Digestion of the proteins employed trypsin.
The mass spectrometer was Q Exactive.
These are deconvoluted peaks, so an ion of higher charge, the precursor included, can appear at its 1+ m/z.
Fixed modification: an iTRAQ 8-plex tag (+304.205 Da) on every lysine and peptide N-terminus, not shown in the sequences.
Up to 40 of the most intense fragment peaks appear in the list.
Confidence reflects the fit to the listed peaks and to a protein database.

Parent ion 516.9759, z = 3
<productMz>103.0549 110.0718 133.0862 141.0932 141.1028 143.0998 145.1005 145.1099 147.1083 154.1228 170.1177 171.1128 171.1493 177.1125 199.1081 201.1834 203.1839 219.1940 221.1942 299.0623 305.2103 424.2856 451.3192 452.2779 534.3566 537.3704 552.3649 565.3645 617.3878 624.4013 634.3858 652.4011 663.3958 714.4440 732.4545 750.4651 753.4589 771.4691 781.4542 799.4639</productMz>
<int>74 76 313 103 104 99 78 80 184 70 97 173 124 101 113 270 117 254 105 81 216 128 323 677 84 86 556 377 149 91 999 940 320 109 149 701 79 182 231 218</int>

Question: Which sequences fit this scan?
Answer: FLSFPTTK (prob. 99%)

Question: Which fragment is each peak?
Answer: 634.3858: b3-H2O, 652.4011: b3, 750.4651: y4, 452.2779: b1, 552.3649: y2, 565.3645: b2, 451.3192: y1, 781.4542: b4-H2O, 799.4639: b4, 305.2103: cleaved tag, 771.4691: a4, 171.1128: internal PT-CO, 732.4545: y4-H2O, 424.2856: a1, 199.1081: internal PT, 624.4013: a3, 537.3704: a2, 534.3566: y2-H2O

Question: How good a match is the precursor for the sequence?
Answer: The theoretical m/z is 516.9797, which gives an error of -7.4 ppm.

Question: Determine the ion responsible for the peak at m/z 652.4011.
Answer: m/z: 652.4011 | Ion: b3 | Description: the first 3 residues (FLS), charge 1+